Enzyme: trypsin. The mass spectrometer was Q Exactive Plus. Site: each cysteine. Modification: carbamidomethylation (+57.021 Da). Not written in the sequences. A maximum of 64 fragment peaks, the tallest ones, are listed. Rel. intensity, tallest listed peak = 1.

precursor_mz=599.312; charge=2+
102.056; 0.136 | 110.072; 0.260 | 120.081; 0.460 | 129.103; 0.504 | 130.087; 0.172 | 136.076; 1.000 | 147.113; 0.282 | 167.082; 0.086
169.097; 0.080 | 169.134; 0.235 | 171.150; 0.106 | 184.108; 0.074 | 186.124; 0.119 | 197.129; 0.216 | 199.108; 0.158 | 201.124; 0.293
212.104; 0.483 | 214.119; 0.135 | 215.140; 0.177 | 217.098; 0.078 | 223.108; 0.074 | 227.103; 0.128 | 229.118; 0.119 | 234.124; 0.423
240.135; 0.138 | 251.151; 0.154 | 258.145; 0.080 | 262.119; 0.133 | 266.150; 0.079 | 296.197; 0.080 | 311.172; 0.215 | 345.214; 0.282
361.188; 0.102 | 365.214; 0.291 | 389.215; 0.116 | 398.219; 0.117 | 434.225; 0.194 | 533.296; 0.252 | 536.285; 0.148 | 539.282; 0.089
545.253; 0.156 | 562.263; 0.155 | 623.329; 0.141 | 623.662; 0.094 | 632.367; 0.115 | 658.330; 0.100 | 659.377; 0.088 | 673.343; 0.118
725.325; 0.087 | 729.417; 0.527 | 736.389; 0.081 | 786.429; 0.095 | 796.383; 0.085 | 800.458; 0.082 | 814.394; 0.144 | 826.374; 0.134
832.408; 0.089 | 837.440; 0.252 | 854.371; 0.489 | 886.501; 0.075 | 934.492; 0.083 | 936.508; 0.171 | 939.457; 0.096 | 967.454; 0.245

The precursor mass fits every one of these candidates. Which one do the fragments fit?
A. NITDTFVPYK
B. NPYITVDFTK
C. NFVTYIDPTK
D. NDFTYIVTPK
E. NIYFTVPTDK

(C)

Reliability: confident, 99%
Peak assignments: 136.076 imm(Y); 129.103 y1-H2O; 120.081 imm(F); 234.124 a2; 345.214 y3; 147.113 y1; 837.440 y7; 130.087 y1-NH3; 936.508 y8; 262.119 b2; 361.188 b3; 736.389 y6